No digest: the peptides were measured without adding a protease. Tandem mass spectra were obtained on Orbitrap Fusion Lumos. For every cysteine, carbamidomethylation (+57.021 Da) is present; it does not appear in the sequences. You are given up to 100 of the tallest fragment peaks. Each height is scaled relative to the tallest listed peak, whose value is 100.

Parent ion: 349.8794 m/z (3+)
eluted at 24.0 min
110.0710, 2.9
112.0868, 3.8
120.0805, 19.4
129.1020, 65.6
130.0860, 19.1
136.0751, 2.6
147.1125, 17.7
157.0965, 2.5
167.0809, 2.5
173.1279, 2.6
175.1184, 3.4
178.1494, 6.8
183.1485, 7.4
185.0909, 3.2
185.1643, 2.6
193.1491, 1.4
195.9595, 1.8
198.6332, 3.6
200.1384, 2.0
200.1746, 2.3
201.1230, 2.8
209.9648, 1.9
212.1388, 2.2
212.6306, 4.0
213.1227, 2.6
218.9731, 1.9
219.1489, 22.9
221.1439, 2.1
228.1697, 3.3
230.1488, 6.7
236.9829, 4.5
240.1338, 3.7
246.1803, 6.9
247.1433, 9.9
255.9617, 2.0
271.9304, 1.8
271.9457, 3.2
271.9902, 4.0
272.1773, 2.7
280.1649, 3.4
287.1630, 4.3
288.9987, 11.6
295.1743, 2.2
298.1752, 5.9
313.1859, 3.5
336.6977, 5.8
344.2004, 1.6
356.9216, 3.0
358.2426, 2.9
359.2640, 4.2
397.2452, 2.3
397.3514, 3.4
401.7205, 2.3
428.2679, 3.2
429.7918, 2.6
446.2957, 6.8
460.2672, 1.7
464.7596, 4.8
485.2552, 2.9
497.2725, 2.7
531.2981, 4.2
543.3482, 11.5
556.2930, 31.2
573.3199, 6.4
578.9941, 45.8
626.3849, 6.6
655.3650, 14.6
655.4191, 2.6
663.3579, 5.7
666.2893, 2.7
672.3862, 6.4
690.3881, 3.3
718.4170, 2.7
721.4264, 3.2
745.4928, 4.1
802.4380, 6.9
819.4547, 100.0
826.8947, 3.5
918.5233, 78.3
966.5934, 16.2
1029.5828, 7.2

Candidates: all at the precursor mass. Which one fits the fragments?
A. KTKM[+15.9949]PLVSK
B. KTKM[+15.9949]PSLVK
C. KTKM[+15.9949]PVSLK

(B)

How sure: 99%
Peaks accounted for: y1-H2O = 129.1020, y1-NH3 = 130.0860, y1 = 147.1125, b2-H2O = 212.1388, b2-NH3 = 213.1227, y2-H2O = 228.1697, b2 = 230.1488, y2 = 246.1803, y5++ = 272.1773, parent-NH3+++ = 344.2004, b3 = 358.2426, y3 = 359.2640, y8-CH4SO++ = 428.2679, y4 = 446.2957, y8++ = 460.2672, y5 = 543.3482, y6-CH4SO = 626.3849, y6 = 690.3881, b7 = 802.4380